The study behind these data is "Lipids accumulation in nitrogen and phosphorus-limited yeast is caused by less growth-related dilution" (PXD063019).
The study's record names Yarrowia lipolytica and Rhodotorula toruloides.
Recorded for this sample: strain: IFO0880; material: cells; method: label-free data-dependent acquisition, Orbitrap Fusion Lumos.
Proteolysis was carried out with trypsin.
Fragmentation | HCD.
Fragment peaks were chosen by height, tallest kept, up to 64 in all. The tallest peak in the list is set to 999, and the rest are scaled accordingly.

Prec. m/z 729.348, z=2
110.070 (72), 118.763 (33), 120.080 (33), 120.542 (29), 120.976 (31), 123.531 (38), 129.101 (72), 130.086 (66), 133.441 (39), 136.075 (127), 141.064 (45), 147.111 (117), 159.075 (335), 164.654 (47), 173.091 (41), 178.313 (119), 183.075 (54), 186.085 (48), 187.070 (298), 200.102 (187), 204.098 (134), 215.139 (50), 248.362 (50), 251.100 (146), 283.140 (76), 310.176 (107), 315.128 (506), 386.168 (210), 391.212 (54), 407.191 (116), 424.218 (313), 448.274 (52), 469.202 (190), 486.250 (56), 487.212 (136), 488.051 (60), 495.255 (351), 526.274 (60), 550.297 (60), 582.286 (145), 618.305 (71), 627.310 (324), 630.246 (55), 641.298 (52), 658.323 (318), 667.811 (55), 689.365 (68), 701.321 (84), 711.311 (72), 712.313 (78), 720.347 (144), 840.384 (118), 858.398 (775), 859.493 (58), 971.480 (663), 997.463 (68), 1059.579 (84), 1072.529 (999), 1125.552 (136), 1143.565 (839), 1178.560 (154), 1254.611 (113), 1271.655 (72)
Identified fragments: 147.111 y1, 310.176 y2, 424.218 y3, 495.255 y4, 658.323 y5, 858.398 y7, 971.480 y8, 1072.529 y9, 1143.565 y10, 187.070 b2, 315.128 b3, 386.168 b4, 487.212 b5, 129.101 y1-H2O, 130.086 y1-NH3, 407.191 y3-NH3, 641.298 y5-NH3, 840.384 y7-H2O, 1125.552 y10-H2O, 1254.611 y11-NH3, 627.310 y11-H2O(2+), 469.202 b5-H2O, 582.286 b6-H2O, 712.313 b7-NH3, 159.075 a2, 720.347 precursor-H2O(2+), 173.091 AT internal, 186.085 AN internal, 200.102 AQ internal, 215.139 TL internal, 136.075 immonium Y
Peptide matches:
#1 DAQATLEAYANYK 99%
PTMs: none
Molecular formula: C64H96N16O23
Intensity explained: 79%
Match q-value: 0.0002
Precursor neutral mass: 1456.681 Da
Order taken from the database: D1-A2, E7-A8